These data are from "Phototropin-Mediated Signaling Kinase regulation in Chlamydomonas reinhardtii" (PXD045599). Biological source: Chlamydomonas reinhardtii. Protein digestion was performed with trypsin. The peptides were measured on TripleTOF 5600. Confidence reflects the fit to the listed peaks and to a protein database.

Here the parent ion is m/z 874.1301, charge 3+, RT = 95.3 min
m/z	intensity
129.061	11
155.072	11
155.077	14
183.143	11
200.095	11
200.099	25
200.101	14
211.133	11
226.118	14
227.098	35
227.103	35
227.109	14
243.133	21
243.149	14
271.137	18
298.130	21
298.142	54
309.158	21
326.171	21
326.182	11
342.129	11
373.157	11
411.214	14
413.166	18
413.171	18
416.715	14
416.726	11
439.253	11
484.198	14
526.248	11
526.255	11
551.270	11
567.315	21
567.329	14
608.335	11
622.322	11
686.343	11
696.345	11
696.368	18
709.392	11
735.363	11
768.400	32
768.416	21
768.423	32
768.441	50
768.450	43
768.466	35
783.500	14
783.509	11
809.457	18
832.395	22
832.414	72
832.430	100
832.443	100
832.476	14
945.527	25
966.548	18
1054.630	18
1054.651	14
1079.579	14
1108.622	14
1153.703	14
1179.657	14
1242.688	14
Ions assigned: {"y7": 735.363, "y8": 832.430, "y8^2": 416.715, "b3": 200.101, "b4": 271.137, "b8": 709.392, "b11": 1079.579, "y8-CH4SO": 768.423}
Ranking:
* GAAAPLDLQELLADPEALPGAM[Oxidation]ELAK, 60%
Observed mass: 2619.368 Da